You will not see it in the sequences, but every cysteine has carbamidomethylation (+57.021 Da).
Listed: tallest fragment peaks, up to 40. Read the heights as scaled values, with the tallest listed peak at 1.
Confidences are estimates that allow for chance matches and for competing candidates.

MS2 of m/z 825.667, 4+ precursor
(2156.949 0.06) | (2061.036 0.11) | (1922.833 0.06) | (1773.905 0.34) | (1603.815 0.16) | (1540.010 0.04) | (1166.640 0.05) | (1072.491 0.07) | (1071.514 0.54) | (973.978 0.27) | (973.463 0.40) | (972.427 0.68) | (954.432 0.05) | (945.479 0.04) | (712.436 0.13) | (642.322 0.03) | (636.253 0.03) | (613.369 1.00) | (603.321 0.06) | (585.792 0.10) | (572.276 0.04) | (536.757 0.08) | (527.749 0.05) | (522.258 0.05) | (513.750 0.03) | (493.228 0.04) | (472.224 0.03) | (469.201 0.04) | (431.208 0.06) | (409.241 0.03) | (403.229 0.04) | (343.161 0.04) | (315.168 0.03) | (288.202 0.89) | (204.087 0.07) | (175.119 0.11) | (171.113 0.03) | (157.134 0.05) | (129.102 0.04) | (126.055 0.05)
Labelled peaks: 171.113 -> int. VA, 175.119 -> y(1)+, 288.202 -> y(2)+, 343.161 -> int. IGN(deam)G, 403.229 -> y(3)+, 527.749 -> b(10)-NH3++, 585.792 -> b(11)++, 613.369 -> y(5)+, 712.436 -> y(6)+, 954.432 -> b(9)-H2O+, 972.427 -> b(9)+, 1071.514 -> b(10)+, 1603.815 -> y(13)+, 1773.905 -> y(15)+
What it could be:
1) NNDKVTDGQVVAIGN(deam)GIYDENNQKVPIDLR, probability 0.85
Modifications: deamidation on N15 | Formula: C140H227N41O51 | Monoisotopic mass: 3298.6430 Da | Matched intensity: 69% | Protein match: 20 kDa chaperonin (PF3D7_1333000, Q8IDZ8) | Protein positions: 193-222 | Precursor neutral mass: 3298.639 Da | Order not fixed by the main ion series: N1-Q9, A12-N15, G16-I17, Y18-K24, P26-I27

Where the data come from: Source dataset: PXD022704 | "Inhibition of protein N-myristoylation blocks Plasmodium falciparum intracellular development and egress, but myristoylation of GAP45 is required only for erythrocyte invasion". The specimen is from Plasmodium falciparum 3D7. Cleavage enzyme: trypsin. Instrument for these spectra: Q Exactive.